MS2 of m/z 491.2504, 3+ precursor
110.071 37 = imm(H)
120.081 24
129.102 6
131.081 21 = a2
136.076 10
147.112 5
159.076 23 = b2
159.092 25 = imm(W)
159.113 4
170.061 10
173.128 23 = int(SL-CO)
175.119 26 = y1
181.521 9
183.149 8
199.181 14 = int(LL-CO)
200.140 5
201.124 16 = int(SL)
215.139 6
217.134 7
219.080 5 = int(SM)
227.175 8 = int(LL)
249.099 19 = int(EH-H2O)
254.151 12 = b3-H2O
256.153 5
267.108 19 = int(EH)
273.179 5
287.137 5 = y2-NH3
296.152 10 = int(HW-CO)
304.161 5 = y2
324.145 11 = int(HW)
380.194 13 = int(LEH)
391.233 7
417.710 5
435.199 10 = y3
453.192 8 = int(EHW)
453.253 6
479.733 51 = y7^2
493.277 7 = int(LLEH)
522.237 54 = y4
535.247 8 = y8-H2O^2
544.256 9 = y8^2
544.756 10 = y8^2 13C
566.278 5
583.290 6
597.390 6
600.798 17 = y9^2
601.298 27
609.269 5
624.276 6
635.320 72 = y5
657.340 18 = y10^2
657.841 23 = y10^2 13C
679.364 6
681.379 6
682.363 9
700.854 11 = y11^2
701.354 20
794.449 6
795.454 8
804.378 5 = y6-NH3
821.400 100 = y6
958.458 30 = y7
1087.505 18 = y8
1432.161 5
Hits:
1) ASLLEHWLSMER (confident)
Molecular formula: C65H102N18O19S; Precursor error: +0.3 ppm; Matched intensity: 76%; Backbone bonds with an ion: 11 of 11; Protein match: Crooked neck family 1 protein isoform 2, putative (TGME49_269200, S8EY47)

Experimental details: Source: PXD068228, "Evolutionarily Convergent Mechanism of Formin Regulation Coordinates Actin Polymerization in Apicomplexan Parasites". The sample originates from Toxoplasma gondii ME49. Bead-bound proteins boiled in reducing buffer, partly separated on 12% Bis-Tris gel, Coomassie-stained, excised, reduced, alkylated, trypsin-digested in gel; 2 h C18 nanoLC on Orbitrap Eclipse, data-dependent HCD MS2. Conditions of this sample: strain: ME49; extract: in-gel tryptic digest. Proteins were subjected to digestion with trypsin. The instrument used was Orbitrap Eclipse.